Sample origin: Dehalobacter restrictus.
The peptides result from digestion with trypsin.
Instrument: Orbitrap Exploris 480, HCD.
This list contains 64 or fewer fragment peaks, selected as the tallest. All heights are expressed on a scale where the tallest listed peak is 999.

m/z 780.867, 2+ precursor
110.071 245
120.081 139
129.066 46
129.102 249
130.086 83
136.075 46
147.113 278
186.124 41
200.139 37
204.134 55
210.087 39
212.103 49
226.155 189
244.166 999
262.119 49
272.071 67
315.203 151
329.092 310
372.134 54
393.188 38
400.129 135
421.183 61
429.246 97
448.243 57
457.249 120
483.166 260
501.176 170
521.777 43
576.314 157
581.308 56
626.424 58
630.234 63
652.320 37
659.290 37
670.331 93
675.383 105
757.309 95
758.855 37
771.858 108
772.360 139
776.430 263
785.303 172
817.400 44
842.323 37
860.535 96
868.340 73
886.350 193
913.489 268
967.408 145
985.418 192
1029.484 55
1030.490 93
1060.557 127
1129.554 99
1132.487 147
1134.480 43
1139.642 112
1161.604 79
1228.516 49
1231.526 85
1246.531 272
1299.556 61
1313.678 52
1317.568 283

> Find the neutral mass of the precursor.
Mass (neutral) 1559.719 Da, computed as (m/z − 1.00728) × 2.

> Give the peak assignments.
* 147.113 = y1
* 244.166 = y2
* 315.203 = y3
* 429.246 = y4
* 576.314 = y5
* 675.383 = y6
* 776.430 = y7
* 913.489 = y8
* 457.249 = y8++
* 1060.557 = y9
* 1161.604 = y10
* 581.308 = y10++
* 272.071 = b2
* 329.092 = b3
* 400.129 = b4
* 501.176 = b5
* 785.303 = b7
* 886.350 = b8
* 985.418 = b9
* 1132.487 = b10
* 1246.531 = b11
* 1317.568 = b12
* 659.290 = b12++
* 129.102 = y1-H2O
* 130.086 = y1-NH3
* 226.155 = y2-H2O
* 448.243 = y8-H2O++
* 521.777 = y9-H2O++
* 483.166 = b5-H2O
* 630.234 = b6-H2O
* 868.340 = b8-H2O
* 967.408 = b9-H2O
* 1228.516 = b11-H2O
* 1299.556 = b12-H2O
* 372.134 = a4
* 757.309 = a7
* 771.858 = p-H2O++
* 772.360 = p-NH3++
* 129.066 = int(GA)
* 262.119 = int(FN)
* 110.071 = immonium H
* 120.081 = immonium F

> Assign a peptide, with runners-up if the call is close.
{"(pyro)-QC(cam)GATFHTVFNAPK": "very high, 99%"}

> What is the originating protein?
Adenylate kinase (adk, A0A857DFS7), residues 132 to 145.

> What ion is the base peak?
At m/z 244.166 the ion is y2, which denotes the last 2 residues (PK), charge 1+.

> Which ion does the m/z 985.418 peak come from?
The ion at m/z 985.418 is b9, corresponding to the first 9 residues (QCGATFHTV), charge 1+.

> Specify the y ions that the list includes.
y1, y2, y3, y4, y5, y6, y7, y8, y9 and y10.